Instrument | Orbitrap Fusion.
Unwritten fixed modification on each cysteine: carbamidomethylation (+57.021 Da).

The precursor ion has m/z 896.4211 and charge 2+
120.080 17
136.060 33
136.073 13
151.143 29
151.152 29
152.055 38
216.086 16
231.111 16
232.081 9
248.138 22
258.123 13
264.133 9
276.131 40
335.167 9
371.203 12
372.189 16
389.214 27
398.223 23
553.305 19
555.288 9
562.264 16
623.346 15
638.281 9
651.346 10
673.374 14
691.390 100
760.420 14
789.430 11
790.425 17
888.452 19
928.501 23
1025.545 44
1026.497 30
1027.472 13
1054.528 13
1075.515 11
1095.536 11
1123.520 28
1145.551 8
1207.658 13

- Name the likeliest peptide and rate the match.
  QFLIS[Phospho]PPAS[Phospho]PPVGWK[Label:13C(6)15N(2)]
Confidence: confident, 99%

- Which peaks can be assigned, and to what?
  398.223 is y3; 691.390 is y6; 1026.497 is y9; 1123.520 is y10; 562.264 is y10(2+); 276.131 is b2; 389.214 is b3; 760.420 is y7-98; 928.501 is y9-98; 1025.545 is y10-98; 258.123 is b2-18; 371.203 is b3-18; 372.189 is b3-17; 248.138 is a2; 120.080 is immonium F

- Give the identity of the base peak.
  m/z: 691.390 | Ion: y6 | Description: the last 6 residues (PPVGWK), charge 1+

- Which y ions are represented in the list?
  y3, y6, y9 and y10.